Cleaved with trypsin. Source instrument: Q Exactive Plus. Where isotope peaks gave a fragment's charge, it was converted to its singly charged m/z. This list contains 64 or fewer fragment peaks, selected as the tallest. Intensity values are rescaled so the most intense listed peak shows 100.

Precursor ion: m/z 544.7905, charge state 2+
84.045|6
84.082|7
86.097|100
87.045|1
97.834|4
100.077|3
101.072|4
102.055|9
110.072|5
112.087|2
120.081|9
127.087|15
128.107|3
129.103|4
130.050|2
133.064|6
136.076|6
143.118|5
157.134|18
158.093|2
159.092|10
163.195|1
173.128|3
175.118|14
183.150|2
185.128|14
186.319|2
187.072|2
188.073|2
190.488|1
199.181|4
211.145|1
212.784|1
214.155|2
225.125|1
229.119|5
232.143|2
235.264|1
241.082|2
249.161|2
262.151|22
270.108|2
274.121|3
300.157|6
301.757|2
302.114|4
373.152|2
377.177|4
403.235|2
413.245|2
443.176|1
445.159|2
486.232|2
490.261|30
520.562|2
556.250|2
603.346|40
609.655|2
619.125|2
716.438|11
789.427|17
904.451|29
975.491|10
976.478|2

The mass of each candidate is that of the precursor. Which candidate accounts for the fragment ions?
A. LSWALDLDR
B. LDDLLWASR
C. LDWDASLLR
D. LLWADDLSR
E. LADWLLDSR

Candidate E.

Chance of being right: 99%
Annotation: immonium L/I 86.10; y5 603.35; y4 490.26; y7 904.45; y2 262.15; a2 157.13; y6 789.43; b2 185.13; y1 175.12; immonium W 159.09; y8 975.49; b3 300.16; int LD 229.12; int DW 302.11; y3 377.18; int DW-CO 274.12; immonium R-NH3 112.09; b4 486.23; int ADW 373.15; y1-NH3 158.09; int AD 187.07